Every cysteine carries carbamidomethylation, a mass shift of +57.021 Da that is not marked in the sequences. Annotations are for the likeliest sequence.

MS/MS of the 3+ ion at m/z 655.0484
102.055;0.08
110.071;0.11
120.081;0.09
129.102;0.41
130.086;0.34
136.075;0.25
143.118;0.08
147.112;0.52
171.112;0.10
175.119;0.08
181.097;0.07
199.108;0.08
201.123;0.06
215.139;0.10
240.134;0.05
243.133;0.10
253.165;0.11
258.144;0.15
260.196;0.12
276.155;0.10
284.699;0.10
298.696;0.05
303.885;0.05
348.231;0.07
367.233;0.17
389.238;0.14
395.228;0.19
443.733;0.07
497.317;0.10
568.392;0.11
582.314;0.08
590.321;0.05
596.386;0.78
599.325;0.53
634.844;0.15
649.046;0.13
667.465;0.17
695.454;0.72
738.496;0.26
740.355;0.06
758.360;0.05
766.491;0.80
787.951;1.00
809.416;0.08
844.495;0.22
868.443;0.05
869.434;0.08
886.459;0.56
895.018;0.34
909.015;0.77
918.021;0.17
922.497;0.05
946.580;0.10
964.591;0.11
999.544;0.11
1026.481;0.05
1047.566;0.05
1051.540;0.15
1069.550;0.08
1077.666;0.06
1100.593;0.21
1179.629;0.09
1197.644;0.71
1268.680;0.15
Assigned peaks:
147.112 y1 +K
276.155 y2 +E
389.238 y3 +L
886.459 y7
443.733 y7++
999.544 y8 +L
1100.593 y9 +T
1197.644 y10 +P
599.325 y10++
1268.680 y11 +A
634.844 y11++
497.317 b5
596.386 b6 +V
298.696 b6++
695.454 b7 +V
348.231 b7++
766.491 b8 +A
964.591 b10 +PT
1077.666 b11 +L
787.951 b15++
844.495 b16++ +L
909.015 b17++ +E
129.102 y1-H2O
130.086 y1-NH3
258.144 y2-H2O
868.443 y7-H2O
869.434 y7-NH3
1179.629 y10-H2O
590.321 y10-H2O++
253.165 b2-NH3
946.580 b10-H2O
568.392 a6
738.496 a8
649.046 prec-H2O+++
143.118 internal VA-CO
171.112 internal VA
181.097 internal PT-H2O
199.108 internal PT
215.139 internal TL
243.133 internal LE
367.233 internal VVAP
740.355 internal PREDLE
102.055 immonium E
Peptide: LRVAGVVAPTLPREDLEK
ID confidence: 0.99
Lower-ranked matches: -
Modified residues: none
Calculated mass: 1962.1262 Da
Error: -1.4 ppm
Cleavages seen: 10 of 17
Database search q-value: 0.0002
Protein match: ATP-dependent DNA helicase Q1 (RECQL, P46063)
Position in protein: 527-544
Stretches of unproven order: L1-G5, P12-D15

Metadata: Sample source (organism): Homo sapiens. Sample details: material: right atrium biopsy; clinical group: mitral valve regurgitation; fraction: 11. Proteins were subjected to digestion with trypsin. The mass spectrometer used was Q Exactive, with HCD as the fragmentation method.